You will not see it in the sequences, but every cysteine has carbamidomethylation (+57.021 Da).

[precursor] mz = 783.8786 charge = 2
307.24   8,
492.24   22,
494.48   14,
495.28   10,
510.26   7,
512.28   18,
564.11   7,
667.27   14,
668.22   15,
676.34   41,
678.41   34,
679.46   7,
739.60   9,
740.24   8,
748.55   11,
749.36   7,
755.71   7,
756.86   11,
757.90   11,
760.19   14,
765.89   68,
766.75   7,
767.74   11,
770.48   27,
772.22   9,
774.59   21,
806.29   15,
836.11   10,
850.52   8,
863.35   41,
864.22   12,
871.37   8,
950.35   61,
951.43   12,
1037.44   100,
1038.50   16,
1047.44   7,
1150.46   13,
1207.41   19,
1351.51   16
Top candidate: SQGSGLSSGGAGEGQGPK(+6.02) [secure, 99%]
Chemical formula: C55[13C]6H101N21O27 | Monoisotopic mass: 1565.7377 Da | Mass error: +3.2 ppm | Matched intensity: 66% | Backbone bonds with an ion: 11 of 17 | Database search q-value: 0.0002 | Protein: Bifunctional glutamate/proline--tRNA ligase (Eprs1, Q8CGC7) | Position in protein: 992-1009 | Observed mass: 1565.743 Da
Interpreted peaks:
- y3, 307.24
- y5, 492.24
- y12-H2O++, 510.26
- b6-H2O, 512.28
- y16-H2O++, 667.27
- y16++, 676.34
- y7, 678.41
- y7 iso1, 679.46
- y17++, 740.24
- precursor-H2O++, 774.59
- y9, 806.29
- y10, 863.35
- y10 iso1, 864.22
- b11-H2O, 871.37
- y11, 950.35
- y11 iso1, 951.43
- y12, 1037.44
- y12 iso1, 1038.50
- a13, 1047.44
- y13, 1150.46
- y14, 1207.41
- y16, 1351.51

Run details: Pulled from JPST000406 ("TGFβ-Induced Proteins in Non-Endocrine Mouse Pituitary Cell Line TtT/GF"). Biological source: Mus musculus. Sample conditions: strain: TtT/GF; material: cultured cells; silac mix: vehicle (light) and TGFβ (heavy); fraction: fraction 9. The proteins had been digested by trypsin. The spectra were recorded on LTQ Orbitrap. Expect fragment mass errors of up to 0.5 m/z.